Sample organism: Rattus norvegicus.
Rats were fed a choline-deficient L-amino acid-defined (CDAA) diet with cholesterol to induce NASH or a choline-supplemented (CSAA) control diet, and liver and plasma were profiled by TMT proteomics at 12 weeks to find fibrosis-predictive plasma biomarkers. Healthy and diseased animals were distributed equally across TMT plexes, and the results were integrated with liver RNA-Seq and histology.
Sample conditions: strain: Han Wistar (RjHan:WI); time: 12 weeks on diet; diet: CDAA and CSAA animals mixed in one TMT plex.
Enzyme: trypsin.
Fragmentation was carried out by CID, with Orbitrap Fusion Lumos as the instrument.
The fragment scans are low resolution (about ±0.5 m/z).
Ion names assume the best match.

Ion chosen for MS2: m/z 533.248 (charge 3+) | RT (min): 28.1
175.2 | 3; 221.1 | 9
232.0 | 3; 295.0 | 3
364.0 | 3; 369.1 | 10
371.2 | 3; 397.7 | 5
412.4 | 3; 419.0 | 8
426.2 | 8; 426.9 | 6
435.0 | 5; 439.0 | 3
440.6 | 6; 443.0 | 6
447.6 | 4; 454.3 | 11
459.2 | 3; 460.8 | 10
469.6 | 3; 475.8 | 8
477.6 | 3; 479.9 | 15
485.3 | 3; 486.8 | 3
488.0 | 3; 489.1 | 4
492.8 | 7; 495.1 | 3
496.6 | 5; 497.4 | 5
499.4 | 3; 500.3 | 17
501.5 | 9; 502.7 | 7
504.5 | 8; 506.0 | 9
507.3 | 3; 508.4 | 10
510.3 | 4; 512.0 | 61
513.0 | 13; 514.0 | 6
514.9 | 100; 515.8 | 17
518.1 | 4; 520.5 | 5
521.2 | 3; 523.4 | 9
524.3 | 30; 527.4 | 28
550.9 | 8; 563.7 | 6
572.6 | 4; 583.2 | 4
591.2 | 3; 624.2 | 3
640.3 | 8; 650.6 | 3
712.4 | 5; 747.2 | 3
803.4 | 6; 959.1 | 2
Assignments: y1 at 175.2 | y3 at 369.1 | y7 at 747.2 | y10(2+) at 479.9 | y11(2+) at 508.4 | b2 at 454.3 | b3 at 583.2 | b4 at 640.3 | b13(2+) at 712.4 | b8-H2O(2+) at 460.8 | b7(2+) or a2 at 426.2 | prec-H2O(3+) at 527.4
Sequence: [+229.1629]-SHEGPGGSM[+15.9949]GSGHR (prob. 99%)
Calculated mass: 1596.7266 Da; Matched intensity: 20%; Bond coverage: 6 of 13; From protein: Serine/threonine-protein phosphatase 1 regulatory subunit 10 (Ppp1r10, O55000); Protein positions: 767-780; Neutral mass: 1596.722 Da